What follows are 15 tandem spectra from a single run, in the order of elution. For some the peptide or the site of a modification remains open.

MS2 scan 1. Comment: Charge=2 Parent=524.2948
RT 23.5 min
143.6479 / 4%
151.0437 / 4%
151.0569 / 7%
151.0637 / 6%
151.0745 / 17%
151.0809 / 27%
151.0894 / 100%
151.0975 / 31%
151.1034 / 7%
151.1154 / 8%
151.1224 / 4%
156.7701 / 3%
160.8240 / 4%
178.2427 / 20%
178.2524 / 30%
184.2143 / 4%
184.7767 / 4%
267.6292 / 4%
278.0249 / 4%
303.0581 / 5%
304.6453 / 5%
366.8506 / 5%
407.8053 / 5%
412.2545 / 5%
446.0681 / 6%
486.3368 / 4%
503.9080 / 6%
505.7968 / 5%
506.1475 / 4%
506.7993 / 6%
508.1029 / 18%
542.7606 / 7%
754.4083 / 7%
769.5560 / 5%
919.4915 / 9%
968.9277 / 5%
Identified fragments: none made
Top hit: unassigned

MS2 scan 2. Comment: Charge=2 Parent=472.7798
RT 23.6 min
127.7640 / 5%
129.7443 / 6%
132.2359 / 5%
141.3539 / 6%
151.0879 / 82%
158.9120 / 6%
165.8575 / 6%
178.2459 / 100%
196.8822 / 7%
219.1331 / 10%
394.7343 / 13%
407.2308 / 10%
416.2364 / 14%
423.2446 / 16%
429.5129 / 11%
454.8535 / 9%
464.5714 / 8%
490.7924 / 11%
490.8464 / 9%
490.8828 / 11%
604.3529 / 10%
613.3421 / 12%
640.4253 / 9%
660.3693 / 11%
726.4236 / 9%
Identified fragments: none made
Top hit: no reliable match

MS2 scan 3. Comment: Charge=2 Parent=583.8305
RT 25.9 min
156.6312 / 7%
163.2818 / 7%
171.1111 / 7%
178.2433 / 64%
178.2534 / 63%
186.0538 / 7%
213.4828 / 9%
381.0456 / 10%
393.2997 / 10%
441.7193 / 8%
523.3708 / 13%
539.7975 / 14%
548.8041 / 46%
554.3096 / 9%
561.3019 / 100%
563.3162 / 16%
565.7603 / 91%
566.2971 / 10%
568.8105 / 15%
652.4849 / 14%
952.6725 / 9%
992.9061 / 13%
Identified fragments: none made
Top hit: unidentified

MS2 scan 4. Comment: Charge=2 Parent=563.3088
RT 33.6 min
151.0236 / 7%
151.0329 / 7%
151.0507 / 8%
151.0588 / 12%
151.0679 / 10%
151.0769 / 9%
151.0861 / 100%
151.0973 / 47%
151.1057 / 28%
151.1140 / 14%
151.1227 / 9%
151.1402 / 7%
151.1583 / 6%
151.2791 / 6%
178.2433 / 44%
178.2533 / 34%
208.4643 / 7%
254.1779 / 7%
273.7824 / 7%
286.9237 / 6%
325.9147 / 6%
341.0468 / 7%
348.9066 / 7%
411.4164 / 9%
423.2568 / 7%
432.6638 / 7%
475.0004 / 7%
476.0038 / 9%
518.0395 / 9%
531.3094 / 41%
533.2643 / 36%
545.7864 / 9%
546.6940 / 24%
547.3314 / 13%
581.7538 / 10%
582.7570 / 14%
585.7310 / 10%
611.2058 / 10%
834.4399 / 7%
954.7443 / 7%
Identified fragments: none made
Top hit: no peptide assigned

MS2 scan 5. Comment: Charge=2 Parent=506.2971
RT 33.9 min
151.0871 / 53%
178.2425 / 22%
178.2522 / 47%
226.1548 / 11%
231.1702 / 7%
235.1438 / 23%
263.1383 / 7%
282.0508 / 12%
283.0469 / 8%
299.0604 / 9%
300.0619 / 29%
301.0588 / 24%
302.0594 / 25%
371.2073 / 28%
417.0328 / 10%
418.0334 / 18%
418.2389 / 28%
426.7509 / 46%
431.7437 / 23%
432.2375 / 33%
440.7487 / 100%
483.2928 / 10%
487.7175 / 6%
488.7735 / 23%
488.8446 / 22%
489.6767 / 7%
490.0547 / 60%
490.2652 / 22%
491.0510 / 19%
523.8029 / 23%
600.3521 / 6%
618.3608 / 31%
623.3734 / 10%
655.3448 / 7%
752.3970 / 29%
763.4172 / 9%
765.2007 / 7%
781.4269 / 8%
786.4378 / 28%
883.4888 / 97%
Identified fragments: 226.1548 = b2 | 231.1702 = y2 | 235.1438 = internal-YV-CO | 263.1383 = internal-YV | 371.2073 = b3-H2O | 431.7437 = b7-H2O(2+) | 432.2375 = b7-NH3(2+) | 440.7487 = b7(2+) | 490.2652 = b4 | 600.3521 = b5-H2O | 618.3608 = b5 | 623.3734 = y5 | 752.3970 = internal-PYTKYV | 763.4172 = b6-H2O | 781.4269 = b6 | 786.4378 = y6 | 883.4888 = y7
Top hit: KPYTKYVL
Match probability: 99%

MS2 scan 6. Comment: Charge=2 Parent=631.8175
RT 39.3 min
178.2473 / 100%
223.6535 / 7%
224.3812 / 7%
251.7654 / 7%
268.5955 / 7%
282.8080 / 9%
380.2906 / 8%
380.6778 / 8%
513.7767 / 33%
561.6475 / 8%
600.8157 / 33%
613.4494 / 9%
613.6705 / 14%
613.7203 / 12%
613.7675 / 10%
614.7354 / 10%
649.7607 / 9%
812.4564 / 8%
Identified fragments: none made
Top hit: none found

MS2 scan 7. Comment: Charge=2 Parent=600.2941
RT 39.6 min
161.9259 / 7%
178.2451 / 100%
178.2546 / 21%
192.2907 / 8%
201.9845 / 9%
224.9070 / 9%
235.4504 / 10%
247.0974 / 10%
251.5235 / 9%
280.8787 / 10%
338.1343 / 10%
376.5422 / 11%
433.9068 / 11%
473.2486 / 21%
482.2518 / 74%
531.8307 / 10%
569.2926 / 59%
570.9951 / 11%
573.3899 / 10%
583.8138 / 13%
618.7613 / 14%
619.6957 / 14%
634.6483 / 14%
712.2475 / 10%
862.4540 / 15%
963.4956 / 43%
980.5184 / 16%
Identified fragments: none made
Top hit: unidentified

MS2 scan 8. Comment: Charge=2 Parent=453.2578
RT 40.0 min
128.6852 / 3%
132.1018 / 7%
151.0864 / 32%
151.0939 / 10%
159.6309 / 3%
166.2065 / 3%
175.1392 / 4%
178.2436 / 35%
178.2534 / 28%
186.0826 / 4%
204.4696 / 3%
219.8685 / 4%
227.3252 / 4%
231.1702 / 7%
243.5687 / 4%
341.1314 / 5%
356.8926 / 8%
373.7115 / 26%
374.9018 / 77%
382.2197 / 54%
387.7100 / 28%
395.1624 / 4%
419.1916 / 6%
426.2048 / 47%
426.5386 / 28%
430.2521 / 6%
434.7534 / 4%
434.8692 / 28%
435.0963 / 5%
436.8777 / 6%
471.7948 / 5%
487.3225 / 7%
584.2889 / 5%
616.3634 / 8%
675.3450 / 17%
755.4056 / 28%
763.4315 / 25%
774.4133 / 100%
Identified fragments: 132.1018 = y1 | 231.1702 = y2 | 382.2197 = y6(2+) | 387.7100 = b7(2+) | 419.1916 = b4 | 487.3225 = y4 | 616.3634 = y5 | 675.3450 = b6 | 763.4315 = y6 | 774.4133 = b7
Top hit: AAFEKQVL
Match probability: 90%

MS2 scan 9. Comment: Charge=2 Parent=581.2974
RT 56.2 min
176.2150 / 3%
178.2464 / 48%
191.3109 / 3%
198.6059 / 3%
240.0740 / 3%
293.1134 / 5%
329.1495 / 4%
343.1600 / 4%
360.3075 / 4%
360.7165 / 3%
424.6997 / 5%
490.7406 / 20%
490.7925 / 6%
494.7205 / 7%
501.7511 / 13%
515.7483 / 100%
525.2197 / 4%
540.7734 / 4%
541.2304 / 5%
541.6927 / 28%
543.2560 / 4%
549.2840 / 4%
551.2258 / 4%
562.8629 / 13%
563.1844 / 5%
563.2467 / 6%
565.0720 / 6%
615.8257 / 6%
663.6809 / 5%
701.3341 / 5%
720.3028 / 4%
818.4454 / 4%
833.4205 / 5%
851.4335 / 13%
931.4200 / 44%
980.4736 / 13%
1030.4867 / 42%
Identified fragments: none made
Top hit: unassigned

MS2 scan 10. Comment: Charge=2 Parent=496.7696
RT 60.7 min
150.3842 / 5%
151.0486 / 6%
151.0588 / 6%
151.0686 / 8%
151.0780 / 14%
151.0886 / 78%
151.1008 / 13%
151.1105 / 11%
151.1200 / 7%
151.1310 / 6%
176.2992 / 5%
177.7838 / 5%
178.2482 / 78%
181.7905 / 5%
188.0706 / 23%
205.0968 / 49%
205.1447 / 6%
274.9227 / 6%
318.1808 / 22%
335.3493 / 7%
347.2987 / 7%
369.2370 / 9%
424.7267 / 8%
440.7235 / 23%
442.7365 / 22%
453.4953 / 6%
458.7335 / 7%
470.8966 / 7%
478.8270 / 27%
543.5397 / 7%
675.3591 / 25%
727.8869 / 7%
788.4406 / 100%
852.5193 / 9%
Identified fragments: 205.0968 = b2 | 318.1808 = y2 | 675.3591 = b6 | 788.4406 = b7
Top hit: GFSRQVLW
Match probability: 65%

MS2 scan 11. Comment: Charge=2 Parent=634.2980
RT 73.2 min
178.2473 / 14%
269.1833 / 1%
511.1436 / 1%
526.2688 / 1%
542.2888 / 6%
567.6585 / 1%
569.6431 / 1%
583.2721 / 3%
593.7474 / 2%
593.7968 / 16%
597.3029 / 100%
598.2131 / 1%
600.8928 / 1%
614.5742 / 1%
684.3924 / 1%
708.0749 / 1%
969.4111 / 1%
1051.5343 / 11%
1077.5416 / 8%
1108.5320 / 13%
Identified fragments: none made
Top hit: none found

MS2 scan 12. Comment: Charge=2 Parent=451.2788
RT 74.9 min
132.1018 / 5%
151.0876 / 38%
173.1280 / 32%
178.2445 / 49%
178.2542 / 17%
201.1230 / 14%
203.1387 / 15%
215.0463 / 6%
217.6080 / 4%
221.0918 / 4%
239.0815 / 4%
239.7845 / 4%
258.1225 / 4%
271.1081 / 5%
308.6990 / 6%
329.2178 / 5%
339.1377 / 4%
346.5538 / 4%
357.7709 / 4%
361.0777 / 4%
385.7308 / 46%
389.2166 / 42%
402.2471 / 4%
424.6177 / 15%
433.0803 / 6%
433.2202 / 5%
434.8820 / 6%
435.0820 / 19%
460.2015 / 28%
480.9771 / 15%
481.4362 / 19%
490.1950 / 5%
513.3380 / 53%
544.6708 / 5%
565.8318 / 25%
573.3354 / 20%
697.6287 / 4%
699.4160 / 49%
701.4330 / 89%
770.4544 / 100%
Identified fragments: 132.1018 = y1 | 173.1280 = a2 | 201.1230 = b2 | 203.1387 = y2 | 258.1225 = internal-AW | 329.2178 = b3 | 385.7308 = b7(2+) | 389.2166 = y3 | 513.3380 = b5 | 573.3354 = y5 | 699.4160 = b6 | 701.4330 = y6 | 770.4544 = b7
Top hit: SIKIAWAL
Match probability: 90%

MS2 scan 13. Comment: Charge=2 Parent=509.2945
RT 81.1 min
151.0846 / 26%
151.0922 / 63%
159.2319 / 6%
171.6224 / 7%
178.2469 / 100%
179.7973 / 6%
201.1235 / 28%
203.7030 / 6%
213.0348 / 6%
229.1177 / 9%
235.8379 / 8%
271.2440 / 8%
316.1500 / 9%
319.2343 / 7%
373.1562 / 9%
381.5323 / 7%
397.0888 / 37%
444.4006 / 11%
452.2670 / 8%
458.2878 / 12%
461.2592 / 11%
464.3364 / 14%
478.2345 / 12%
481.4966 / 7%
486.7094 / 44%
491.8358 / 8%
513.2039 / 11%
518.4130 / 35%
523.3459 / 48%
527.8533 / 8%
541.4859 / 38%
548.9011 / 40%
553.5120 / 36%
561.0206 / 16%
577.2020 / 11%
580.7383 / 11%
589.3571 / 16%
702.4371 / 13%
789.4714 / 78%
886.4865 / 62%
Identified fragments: 201.1235 = a2 | 229.1177 = b2 | 316.1500 = b3 | 589.3571 = y5 | 702.4371 = y6 | 789.4714 = y7 | 886.4865 = b8
Top hit: LDSIIKESL
Match probability: 55%
Next best: DLSLKSLEL (35%)
Another sequence also explains some of the peaks.

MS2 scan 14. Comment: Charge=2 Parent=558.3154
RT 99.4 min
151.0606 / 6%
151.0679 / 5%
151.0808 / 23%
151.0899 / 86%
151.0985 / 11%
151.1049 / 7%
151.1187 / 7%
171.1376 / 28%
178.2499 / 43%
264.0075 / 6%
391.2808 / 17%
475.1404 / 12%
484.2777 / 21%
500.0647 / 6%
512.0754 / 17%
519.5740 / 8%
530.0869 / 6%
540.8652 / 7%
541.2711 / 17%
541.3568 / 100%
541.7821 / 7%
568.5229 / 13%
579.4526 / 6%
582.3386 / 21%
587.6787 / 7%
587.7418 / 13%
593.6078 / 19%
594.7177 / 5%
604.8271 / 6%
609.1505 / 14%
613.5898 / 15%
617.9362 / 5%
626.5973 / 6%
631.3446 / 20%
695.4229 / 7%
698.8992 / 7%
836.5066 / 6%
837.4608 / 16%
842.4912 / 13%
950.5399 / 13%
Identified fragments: 582.3386 = y4 | 695.4229 = y5 | 837.4608 = b7 | 842.4912 = y6 | 950.5399 = b8
Top hit: SSVFLFRLF
Match probability: 90%

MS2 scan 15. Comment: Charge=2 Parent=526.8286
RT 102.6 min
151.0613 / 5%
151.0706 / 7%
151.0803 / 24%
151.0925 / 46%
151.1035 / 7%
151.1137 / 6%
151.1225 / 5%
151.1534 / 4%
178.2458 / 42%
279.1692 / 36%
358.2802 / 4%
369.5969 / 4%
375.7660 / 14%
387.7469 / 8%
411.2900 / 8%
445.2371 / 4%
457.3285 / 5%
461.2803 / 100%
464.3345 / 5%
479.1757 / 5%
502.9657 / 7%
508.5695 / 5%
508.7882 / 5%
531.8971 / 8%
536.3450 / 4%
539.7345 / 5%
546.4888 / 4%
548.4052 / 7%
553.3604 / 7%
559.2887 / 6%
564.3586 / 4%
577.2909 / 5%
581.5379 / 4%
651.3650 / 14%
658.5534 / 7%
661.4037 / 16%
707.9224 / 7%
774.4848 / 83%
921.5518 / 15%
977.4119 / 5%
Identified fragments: 279.1692 = y2 | 387.7469 = b7(2+) | 461.2803 = b8(2+) | 661.4037 = b6 | 774.4848 = b7 | 921.5518 = b8
Top hit: HSLPLLLFI
Match probability: 55%
Next best: HILVTPLFL (10%)
Another sequence also explains some of the peaks.

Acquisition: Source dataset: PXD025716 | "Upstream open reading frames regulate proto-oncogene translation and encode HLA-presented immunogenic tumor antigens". Sample source (organism): Homo sapiens. Immunopeptidome study searching for HLA class I ligands derived from upstream open reading frames (uORFs) in malignant and benign tissues to find tumor-associated antigens. This deposit holds only benign CD34-enriched hematopoietic progenitor cells from five donors, each measured in 3 to 5 technical replicate injections. Sample details: material: CD34-enriched hematopoietic progenitor cells from mobilized blood; clinical group: benign (no hematological malignancy); extract: HLA class I peptides (W6/32 immunoaffinity); method: nano-LC-MS/MS, Orbitrap Fusion Lumos, CID, positive. Measurement was carried out with no protease digestion. How were the ions fragmented? By CID.